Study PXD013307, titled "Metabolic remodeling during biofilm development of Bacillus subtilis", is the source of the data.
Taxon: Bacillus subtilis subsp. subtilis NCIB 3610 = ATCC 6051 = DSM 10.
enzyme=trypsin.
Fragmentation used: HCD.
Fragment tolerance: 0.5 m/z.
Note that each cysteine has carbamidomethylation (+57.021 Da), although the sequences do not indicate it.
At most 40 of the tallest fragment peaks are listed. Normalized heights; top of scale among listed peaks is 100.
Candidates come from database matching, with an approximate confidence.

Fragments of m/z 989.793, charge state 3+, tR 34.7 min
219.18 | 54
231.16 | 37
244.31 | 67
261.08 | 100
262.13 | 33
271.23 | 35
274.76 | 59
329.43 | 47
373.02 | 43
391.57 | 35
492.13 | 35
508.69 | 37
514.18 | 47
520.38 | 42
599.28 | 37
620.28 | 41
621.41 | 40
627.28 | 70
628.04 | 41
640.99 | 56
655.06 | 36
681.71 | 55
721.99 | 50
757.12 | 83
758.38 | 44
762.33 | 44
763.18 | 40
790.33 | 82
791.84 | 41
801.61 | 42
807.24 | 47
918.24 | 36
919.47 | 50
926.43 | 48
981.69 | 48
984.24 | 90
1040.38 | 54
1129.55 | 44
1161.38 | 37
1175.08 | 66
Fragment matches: 261.08 = y2 +NK | 620.28 = y5 +ETE | 271.23 = b2 +NR | 514.18 = b4 +NE | 627.28 = b5 +I | 790.33 = b6 +Y | 655.06 = b10²⁺
Possible identities: {"NRNEIYKNEFVFNEFEHHETENK": 0.90}
PTMs: none; Molecular formula: C131H187N37O43; Cleavages seen: 7 of 22; Protein match: Uncharacterized protein YddK (yddK, P96648); Protein positions: 60-82; Neutral mass: 2966.357 Da; Stretches of unproven order: N1-R2, N3-E4, K7-F10, V11-H18, E19-E21, N22-K23